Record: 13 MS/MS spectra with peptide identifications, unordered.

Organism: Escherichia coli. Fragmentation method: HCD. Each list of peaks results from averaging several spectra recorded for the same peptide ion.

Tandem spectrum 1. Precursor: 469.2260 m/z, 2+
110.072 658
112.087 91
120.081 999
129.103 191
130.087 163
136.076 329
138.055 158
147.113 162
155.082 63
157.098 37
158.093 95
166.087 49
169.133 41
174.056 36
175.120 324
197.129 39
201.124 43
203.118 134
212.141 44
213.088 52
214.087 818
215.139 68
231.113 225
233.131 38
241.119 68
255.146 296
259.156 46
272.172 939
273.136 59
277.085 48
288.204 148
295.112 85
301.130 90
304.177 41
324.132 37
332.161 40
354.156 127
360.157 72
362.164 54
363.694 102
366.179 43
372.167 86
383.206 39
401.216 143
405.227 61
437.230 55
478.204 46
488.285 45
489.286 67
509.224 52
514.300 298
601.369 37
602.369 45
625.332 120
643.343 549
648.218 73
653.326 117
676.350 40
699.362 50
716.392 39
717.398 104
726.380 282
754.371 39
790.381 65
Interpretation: FM[Oxidation]EIEPR
Estimated confidence: 0.99
Elemental formula: C41H64N10O13S
Peak identities: immonium R-NH3 = 112.087 | immonium F = 120.081 | y1-NH3 = 158.093 | y1 = 175.120 | b2-CH4SO = 231.113 | y2-NH3 = 255.146 | y2 = 272.172 | internal M[Oxidation]E = 277.085 | b2 = 295.112 | b3-CH4SO = 360.157 | y3-H2O = 383.206 | y3 = 401.216 | prec-CH4SO++ = 437.230 | y4 = 514.300 | y5-H2O = 625.332 | y5 = 643.343 | y6-CH4SO = 726.380 | y6 = 790.381

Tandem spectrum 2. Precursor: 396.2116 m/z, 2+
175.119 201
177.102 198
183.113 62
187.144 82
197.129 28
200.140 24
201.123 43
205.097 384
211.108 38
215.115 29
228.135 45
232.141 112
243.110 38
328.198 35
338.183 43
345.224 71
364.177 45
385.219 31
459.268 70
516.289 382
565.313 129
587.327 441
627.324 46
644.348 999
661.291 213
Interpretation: FGAGNIGR
Estimated confidence: 0.99
Elemental formula: C34H54N12O10
Peak identities: y1 = 175.119 | a2 = 177.102 | internal NI-CO = 200.140 | b2 = 205.097 | y2-NH3 = 215.115 | internal NI = 228.135 | y2 = 232.141 | internal AGN = 243.110 | y3-NH3 = 328.198 | y3 = 345.224 | y4 = 459.268 | y5 = 516.289 | y6 = 587.327 | y7-NH3 = 627.324 | y7 = 644.348

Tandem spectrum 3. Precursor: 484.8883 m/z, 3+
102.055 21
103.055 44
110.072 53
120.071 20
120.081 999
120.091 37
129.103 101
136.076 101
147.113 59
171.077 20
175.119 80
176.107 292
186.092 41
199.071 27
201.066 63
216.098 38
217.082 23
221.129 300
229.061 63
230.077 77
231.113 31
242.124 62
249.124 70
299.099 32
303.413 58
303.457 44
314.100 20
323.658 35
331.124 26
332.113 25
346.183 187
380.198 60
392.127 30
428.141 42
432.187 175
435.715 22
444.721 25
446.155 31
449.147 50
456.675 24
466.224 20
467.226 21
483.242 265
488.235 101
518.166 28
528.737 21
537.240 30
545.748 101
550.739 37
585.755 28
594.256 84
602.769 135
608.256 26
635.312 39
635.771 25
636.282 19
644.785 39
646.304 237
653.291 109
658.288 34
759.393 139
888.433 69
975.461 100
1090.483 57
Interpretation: FTNDSELYHGNR
Estimated confidence: 0.99
Elemental formula: C62H89N19O22
Peak identities: immonium E = 102.055 | immonium H = 110.072 | immonium F = 120.081 | immonium Y = 136.076 | y1 = 175.119 | internal SE-H2O = 199.071 | internal TN = 216.098 | internal SE = 217.082 | a2 = 221.129 | internal ND = 230.077 | b2-H2O = 231.113 | y4++ = 242.124 | b2 = 249.124 | internal DSE-H2O = 314.100 | y5++ = 323.658 | internal TND = 331.124 | internal DSE = 332.113 | y3 = 346.183 | y6++ = 380.198 | y7-H2O++ = 435.715 | y7++ = 444.721 | internal NDSE = 446.155 | y4 = 483.242 | y8++ = 488.235 | y9-NH3++ = 537.240 | y9++ = 545.748 | y10-NH3++ = 594.256 | y10++ = 602.769 | y11-NH3++ = 644.785 | y5 = 646.304 | y11++ = 653.291 | y6 = 759.393 | y7 = 888.433 | y8 = 975.461 | y9 = 1090.483

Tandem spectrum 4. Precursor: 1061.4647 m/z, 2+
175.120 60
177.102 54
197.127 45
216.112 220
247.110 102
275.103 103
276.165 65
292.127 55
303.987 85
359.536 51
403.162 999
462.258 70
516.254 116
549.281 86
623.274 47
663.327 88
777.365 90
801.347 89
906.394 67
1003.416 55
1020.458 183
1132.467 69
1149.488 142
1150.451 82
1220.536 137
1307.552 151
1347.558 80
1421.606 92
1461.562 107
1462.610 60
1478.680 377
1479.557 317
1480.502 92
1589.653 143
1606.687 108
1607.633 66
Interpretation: E[Glu->pyro-Glu]YQIQGNSAENENNSWTR
Estimated confidence: 0.99
Elemental formula: C88H128N28O34
Peak identities: y1 = 175.120 | a2 = 247.110 | b2 = 275.103 | y2 = 276.165 | internal YQ = 292.127 | b3 = 403.162 | y3 = 462.258 | b4 = 516.254 | y4 = 549.281 | y5 = 663.327 | y6 = 777.365 | y7 = 906.394 | y8-NH3 = 1003.416 | y8 = 1020.458 | y9-NH3 = 1132.467 | y9 = 1149.488 | y10 = 1220.536 | y11 = 1307.552 | y12 = 1421.606 | y13-NH3 = 1461.562 | y14-NH3 = 1589.653 | y14 = 1606.687

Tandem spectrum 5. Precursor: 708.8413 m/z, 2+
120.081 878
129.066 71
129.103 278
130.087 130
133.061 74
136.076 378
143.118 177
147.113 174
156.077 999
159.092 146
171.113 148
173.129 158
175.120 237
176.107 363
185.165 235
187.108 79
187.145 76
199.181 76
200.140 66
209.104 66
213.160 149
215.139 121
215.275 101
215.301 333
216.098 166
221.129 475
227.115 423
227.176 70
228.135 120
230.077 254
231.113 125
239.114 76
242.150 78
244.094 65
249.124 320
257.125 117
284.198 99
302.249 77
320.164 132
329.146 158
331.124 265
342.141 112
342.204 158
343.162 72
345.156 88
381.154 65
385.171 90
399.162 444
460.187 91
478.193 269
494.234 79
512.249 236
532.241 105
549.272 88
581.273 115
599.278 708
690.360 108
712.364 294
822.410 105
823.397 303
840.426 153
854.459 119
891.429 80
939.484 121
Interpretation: FTNDVQISIGDAH
Estimated confidence: 0.99
Elemental formula: C61H93N17O22
Peak identities: immonium F = 120.081 | internal IG-CO = 143.118 | y1 = 156.077 | internal IG = 171.113 | internal VQ-CO = 200.140 | y2-H2O = 209.104 | internal TN = 216.098 | a2 = 221.129 | y2 = 227.115 | internal VQ = 228.135 | internal ND = 230.077 | b2-H2O = 231.113 | internal QI = 242.150 | internal GDA = 244.094 | b2 = 249.124 | internal NDV = 329.146 | internal TND = 331.124 | y3 = 342.141 | internal DVQ = 343.162 | b3-H2O = 345.156 | y4-H2O = 381.154 | y4 = 399.162 | b4-H2O = 460.187 | b4 = 478.193 | y5-H2O = 494.234 | y5 = 512.249 | y6-H2O = 581.273 | y6 = 599.278 | y7 = 712.364 | y8-H2O = 822.410 | y8-NH3 = 823.397 | y8 = 840.426 | y9 = 939.484

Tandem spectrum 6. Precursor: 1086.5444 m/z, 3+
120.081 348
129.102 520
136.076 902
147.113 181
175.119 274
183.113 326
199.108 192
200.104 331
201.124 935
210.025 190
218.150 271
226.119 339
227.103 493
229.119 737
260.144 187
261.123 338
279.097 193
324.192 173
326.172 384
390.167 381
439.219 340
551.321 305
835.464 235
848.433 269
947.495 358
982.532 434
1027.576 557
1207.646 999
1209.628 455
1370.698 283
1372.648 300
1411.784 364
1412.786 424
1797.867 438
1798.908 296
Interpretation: E[Glu->pyro-Glu]VIDYLTAVAQM[Oxidation]KPDSGAYPQFANVSFVAK
Estimated confidence: 0.90
Elemental formula: C149H225N35O45S
Peak identities: immonium F = 120.081 | y1-H2O = 129.102 | immonium Y = 136.076 | y1 = 147.113 | a2 = 183.113 | internal AQ = 200.104 | y2-NH3 = 201.124 | y2 = 218.150 | internal PQ = 226.119 | internal ID = 229.119 | internal YP = 261.123 | internal DY = 279.097 | b3 = 324.192 | b4 = 439.219 | y5 = 551.321 | y8 = 835.464 | y9 = 982.532 | y11 = 1207.646 | y12 = 1370.698 | y17 = 1797.867 | b17-H2O = 1798.908

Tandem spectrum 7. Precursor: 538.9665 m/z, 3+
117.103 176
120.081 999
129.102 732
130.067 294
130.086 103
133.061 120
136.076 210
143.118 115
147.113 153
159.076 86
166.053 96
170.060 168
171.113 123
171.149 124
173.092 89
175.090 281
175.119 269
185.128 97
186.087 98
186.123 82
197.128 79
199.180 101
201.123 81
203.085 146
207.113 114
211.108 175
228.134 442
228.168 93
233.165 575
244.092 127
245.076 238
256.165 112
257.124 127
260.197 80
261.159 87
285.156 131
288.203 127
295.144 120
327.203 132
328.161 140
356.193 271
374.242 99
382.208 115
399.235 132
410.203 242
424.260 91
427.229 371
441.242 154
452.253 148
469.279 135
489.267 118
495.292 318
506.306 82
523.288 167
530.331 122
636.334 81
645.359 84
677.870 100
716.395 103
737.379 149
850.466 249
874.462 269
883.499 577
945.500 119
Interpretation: FIDEVKPVNVEAVR
Estimated confidence: 0.90
Elemental formula: C73H119N19O22
Peak identities: immonium F = 120.081 | y1 = 175.119 | a2 = 233.165 | b2 = 261.159 | y12+++ = 452.253 | y9++ = 506.306 | y12++ = 677.870 | y8 = 883.499

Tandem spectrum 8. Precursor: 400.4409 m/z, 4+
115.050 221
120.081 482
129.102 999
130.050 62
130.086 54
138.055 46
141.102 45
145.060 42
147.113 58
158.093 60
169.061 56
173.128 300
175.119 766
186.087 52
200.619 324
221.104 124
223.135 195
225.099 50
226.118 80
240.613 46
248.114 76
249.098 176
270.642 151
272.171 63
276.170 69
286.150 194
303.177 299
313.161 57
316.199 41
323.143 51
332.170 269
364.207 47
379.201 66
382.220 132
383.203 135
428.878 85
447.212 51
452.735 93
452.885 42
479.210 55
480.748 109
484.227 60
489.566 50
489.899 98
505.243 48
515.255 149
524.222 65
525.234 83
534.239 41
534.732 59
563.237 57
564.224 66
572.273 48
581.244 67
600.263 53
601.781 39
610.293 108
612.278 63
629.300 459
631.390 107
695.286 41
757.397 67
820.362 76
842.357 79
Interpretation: GGQHSGGNFKNDPQR
Estimated confidence: 0.99
Elemental formula: C65H99N25O23
Peak identities: b2 = 115.050 | immonium F = 120.081 | internal SG = 145.060 | y1-NH3 = 158.093 | y1 = 175.119 | internal GQ = 186.087 | y3++ = 200.619 | b3-H2O = 225.099 | internal PQ = 226.118 | internal FK = 276.170 | y2-NH3 = 286.150 | y2 = 303.177 | internal GQH = 323.143 | y6++ = 379.201 | y3-H2O = 382.220 | y3-NH3 = 383.203 | y7++ = 452.735 | y12+++ = 452.885 | internal FKND = 505.243 | y4 = 515.255 | b6 = 524.222 | b11-NH3++ = 534.239 | b7-H2O = 563.237 | b7 = 581.244 | b12++ = 600.263 | y11-NH3++ = 601.781 | y11++ = 610.293 | y5-NH3 = 612.278 | y5 = 629.300 | b8 = 695.286 | y6 = 757.397 | b9 = 842.357

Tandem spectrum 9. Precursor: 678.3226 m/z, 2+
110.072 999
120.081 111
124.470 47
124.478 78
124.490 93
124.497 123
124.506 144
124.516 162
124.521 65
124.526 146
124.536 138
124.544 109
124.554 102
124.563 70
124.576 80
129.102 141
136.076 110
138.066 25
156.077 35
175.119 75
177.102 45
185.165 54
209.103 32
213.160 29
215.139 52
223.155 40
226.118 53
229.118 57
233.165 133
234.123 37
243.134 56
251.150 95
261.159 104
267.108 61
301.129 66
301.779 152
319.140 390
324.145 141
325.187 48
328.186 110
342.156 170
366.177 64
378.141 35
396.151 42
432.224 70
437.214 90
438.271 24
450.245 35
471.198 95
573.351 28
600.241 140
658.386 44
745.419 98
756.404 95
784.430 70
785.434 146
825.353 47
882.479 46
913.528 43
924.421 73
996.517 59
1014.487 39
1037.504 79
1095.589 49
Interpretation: GFHEEPQVLHY
Estimated confidence: 0.99
Elemental formula: C63H86N16O18
Peak identities: immonium H = 110.072 | immonium F = 120.081 | immonium Y = 136.076 | a2 = 177.102 | internal VL-CO = 185.165 | internal VL = 213.160 | internal LH-CO = 223.155 | internal PQ = 226.118 | internal LH = 251.150 | internal HE = 267.108 | y2-H2O = 301.129 | y2 = 319.140 | b3-H2O = 324.145 | internal PQV = 325.187 | b3 = 342.156 | internal HEE-H2O = 378.141 | internal HEE = 396.151 | y3 = 432.224 | internal PQVL = 438.271 | b4 = 471.198 | b5 = 600.241 | y6 = 756.404 | b7 = 825.353 | b8 = 924.421 | y8 = 1014.487 | b9 = 1037.504

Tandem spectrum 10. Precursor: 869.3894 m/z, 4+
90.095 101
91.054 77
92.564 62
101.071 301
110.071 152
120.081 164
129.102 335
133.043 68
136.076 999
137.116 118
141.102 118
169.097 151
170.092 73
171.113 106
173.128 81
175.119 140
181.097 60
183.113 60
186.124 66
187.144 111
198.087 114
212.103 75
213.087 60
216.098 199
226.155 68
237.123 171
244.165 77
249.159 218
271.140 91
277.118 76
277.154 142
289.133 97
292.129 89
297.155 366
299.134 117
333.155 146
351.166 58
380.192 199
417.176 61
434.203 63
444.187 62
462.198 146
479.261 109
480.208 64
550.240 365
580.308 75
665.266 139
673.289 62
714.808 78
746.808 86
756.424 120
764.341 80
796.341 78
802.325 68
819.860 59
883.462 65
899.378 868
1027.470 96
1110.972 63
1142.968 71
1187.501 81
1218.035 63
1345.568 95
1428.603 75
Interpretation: GGTYTPAQTVTLGDETYQVM[Oxidation]SAC[Carbamidomethyl]KPHDCGSQR
Estimated confidence: 0.90
Elemental formula: C143H224N42O53S3
Peak identities: immonium Q = 101.071 | immonium H = 110.071 | immonium C(cam) = 133.043 | immonium Y = 136.076 | internal PA-CO = 141.102 | internal PA = 169.097 | internal LG = 171.113 | y1 = 175.119 | b3-H2O = 198.087 | b3 = 216.098 | internal KP = 226.155 | internal C[Carbamidomethyl]K = 289.133 | internal YQ = 292.129 | internal PAQ = 297.155 | b5-H2O = 462.198 | b5 = 480.208 | y5 = 550.240 | y6 = 665.266 | y12++ = 673.289 | y13-CH4SO++ = 714.808 | y13++ = 746.808 | y14-CH4SO++ = 764.341 | y14++ = 796.341 | y7 = 802.325 | y8 = 899.378 | y9 = 1027.470 | y20-CH4SO++ = 1110.972 | y20++ = 1142.968 | y10 = 1187.501 | y12 = 1345.568 | y13-CH4SO = 1428.603

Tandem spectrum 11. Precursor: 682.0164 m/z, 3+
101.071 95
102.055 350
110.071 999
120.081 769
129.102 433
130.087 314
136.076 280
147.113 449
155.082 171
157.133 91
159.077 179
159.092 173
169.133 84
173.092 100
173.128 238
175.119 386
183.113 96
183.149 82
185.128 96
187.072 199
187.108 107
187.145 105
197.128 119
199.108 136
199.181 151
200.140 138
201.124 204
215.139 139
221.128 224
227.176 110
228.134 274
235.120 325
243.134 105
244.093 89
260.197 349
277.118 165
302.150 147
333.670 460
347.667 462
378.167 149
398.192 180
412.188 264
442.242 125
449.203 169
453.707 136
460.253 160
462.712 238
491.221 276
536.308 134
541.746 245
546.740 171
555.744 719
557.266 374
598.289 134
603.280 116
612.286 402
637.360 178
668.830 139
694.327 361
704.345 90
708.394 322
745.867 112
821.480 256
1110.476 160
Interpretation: GEVRN[Deamidated]HETGELLATFELK
Estimated confidence: 0.99
Elemental formula: C89H142N24O31
Peak identities: immonium E = 102.055 | immonium H = 110.071 | immonium F = 120.081 | y1-H2O = 129.102 | y1-NH3 = 130.087 | y1 = 147.113 | internal AT-H2O = 155.082 | internal LA-CO = 157.133 | a2 = 159.077 | internal AT = 173.092 | internal LA = 185.128 | b2 = 187.072 | internal LL-CO = 199.181 | internal EL-CO = 215.139 | internal LL = 227.176 | internal EL = 243.134 | y2 = 260.197 | internal FE = 277.118 | b6++ = 347.667 | internal TFE = 378.167 | b7++ = 412.188 | b4 = 442.242 | internal ATFE = 449.203 | b8-H2O++ = 453.707 | b8++ = 462.712 | b9++ = 491.221 | y4 = 536.308 | b10-H2O++ = 546.740 | b10++ = 555.744 | b5 = 557.266 | b11-H2O++ = 603.280 | b11++ = 612.286 | y5 = 637.360 | b12++ = 668.830 | b6 = 694.327 | b13++ = 704.345 | y6 = 708.394 | b14-H2O++ = 745.867 | y7 = 821.480 | b10 = 1110.476

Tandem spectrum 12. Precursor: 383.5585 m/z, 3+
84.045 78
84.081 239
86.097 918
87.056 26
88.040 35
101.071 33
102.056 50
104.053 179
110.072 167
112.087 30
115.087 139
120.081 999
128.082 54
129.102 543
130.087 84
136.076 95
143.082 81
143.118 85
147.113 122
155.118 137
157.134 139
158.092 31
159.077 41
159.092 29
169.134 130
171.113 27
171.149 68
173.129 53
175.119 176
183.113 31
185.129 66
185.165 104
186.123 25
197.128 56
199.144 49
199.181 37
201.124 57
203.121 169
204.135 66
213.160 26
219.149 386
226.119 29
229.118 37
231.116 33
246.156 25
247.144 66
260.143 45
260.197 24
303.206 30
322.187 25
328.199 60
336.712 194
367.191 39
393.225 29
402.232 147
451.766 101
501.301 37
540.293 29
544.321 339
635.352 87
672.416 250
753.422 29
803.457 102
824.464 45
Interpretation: FVVMKGQIAR
Estimated confidence: 0.99
Elemental formula: C52H89N15O12S
Peak identities: immonium Q-NH3 = 84.045 | immonium K-NH3 = 84.081 | immonium L/I = 86.097 | immonium Q = 101.071 | immonium M = 104.053 | immonium R-NH3 = 112.087 | immonium F = 120.081 | internal IA-CO = 157.134 | y1-NH3 = 158.092 | internal VV-CO = 171.149 | y1 = 175.119 | internal IA = 185.129 | internal KG = 186.123 | internal VV = 199.144 | internal VM-CO = 203.121 | a2 = 219.149 | internal VM = 231.116 | y2 = 246.156 | b2 = 247.144 | internal MK = 260.143 | b3-H2O = 328.199 | y6++ = 336.712 | y7++ = 402.232 | y8++ = 451.766 | y9++ = 501.301 | y5 = 544.321 | y6 = 672.416 | y7 = 803.457

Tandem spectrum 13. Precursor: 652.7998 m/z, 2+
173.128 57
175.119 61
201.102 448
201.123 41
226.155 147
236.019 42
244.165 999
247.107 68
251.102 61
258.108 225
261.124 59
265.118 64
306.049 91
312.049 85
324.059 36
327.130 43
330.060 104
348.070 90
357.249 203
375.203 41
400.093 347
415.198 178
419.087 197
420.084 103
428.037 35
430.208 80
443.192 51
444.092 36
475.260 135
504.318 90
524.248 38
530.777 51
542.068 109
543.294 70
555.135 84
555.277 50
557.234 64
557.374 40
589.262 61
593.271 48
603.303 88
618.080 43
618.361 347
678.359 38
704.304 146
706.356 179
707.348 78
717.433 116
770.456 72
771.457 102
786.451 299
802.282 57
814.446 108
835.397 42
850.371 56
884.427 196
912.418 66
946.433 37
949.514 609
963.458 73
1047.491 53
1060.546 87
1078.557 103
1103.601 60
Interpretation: GAEYS[Phospho]VNFLPK
Estimated confidence: 0.99
Elemental formula: C57H86N13O20P
Peak identities: y2-H2O = 226.155 | y2 = 244.165 | b3 = 258.108 | y3 = 357.249 | internal NFL = 375.203 | y8-H3PO4++ = 475.260 | y4 = 504.318 | y8++ = 524.248 | b6-H3PO4 = 589.262 | y5 = 618.361 | y6 = 717.433 | y7-H3PO4 = 786.451 | b8-H3PO4 = 850.371 | y7 = 884.427 | y8-H3PO4 = 949.514 | b9-H3PO4 = 963.458 | y8 = 1047.491 | y9-H3PO4 = 1078.557